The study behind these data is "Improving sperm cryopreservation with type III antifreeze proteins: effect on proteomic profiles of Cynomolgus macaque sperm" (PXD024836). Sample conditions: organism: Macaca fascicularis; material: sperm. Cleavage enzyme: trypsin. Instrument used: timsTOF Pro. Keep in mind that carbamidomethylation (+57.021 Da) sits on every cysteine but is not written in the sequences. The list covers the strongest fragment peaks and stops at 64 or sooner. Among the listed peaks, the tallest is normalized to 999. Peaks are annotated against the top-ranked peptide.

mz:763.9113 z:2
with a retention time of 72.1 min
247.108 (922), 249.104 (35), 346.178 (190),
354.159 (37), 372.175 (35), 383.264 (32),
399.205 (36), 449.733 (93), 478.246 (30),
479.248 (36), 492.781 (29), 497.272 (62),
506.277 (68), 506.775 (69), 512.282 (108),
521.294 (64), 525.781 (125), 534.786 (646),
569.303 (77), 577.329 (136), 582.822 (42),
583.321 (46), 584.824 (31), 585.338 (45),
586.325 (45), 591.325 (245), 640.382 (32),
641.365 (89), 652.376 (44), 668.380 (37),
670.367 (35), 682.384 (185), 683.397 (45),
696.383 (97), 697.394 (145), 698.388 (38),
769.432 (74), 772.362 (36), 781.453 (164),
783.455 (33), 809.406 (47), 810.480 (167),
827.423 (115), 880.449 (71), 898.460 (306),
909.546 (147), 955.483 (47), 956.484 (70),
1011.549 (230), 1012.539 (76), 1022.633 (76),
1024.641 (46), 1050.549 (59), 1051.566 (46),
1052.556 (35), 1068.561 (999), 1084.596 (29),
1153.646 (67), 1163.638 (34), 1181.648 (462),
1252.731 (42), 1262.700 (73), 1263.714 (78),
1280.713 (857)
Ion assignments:
247.108: y2 +PM
346.178: y3 +V
372.175: b3 +EEI
696.383: b6 +KPV
827.423: b7 +M
898.460: b8 +A
449.733: b8^2
1011.549: b9 +L
506.277: b9^2
1068.561: b10 +G
534.786: b10^2
1181.648: b11 +I
591.325: b11^2
1280.713: b12 +V
354.159: b3-18
809.406: b7-18
880.449: b8-18
497.272: b9-18^2
1050.549: b10-18
525.781: b10-18^2
1163.638: b11-18
1262.700: b12-18
1153.646: a11
399.205: internal PVMA
512.282: internal PVMAL
569.303: internal PVMALG
506.775: b9^2+i
What it could be:
  EEIKPVMALGIVPM - 99%
Calculated mass: 1525.8248 Da | Precursor mass error: -11.0 ppm | Intensity explained: 72% | Bonds covered: 8 of 13